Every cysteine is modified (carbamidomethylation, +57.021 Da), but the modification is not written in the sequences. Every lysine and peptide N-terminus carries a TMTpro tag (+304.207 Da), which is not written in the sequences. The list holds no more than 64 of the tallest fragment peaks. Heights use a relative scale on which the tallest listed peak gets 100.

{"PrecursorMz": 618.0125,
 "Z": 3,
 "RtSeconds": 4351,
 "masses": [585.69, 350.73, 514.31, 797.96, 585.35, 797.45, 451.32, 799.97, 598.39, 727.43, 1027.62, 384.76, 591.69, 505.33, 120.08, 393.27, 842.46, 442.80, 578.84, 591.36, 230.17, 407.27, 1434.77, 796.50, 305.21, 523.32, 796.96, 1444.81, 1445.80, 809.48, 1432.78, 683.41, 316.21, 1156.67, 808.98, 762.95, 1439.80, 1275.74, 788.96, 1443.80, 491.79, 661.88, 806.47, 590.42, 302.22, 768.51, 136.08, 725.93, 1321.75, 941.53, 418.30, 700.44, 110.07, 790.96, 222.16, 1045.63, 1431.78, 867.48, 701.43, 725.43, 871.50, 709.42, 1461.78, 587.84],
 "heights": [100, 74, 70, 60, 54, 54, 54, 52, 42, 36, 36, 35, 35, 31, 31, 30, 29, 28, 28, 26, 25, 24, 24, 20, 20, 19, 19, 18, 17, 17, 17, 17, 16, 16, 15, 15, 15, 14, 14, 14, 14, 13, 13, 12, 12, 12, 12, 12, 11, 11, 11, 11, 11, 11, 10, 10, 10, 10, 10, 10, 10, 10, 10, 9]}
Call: RLGS[+79.9663]LVDEFK
Estimated probability: 0.99
Error: +0.2 ppm | Protein: X-ray repair cross-complementing protein 6 (XRCC6, P12956) | Precursor neutral mass: 1851.016 Da | Residues whose order the peaks leave open: R1-G3, S4-L5
Explained peaks: imm F = 120.08; cleaved tag = 305.21; b3^2 = 316.21; b4-H3PO4^2 = 350.73; b5-H3PO4^2 = 407.27; y1 = 451.32; b7-H3PO4^2 = 514.31; b8-H3PO4^2 = 578.84; p-H3PO4^3 = 585.35; p-H3PO4^3 isotope = 585.69; y2 = 598.39; b4-H3PO4 = 700.44; y3-H2O = 709.42; y3 = 727.43; y4 = 842.46; y5 = 941.53; b7-H3PO4 = 1027.62; b8-H3PO4 = 1156.67

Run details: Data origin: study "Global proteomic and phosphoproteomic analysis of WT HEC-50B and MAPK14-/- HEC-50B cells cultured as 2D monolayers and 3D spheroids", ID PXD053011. Origin (species): Homo sapiens. Experimental condition: strain: HEC-50B; material: cells; time: 12 days culture; extract: phosphopeptides (Fe-NTA enrichment); mixed conditions: wild type and MAPK14 knockout, 2D monolayer and 3D spheroid; fraction: 1. The enzyme used for digestion was trypsin. Instrument: Orbitrap Exploris 480; fragmentation: HCD.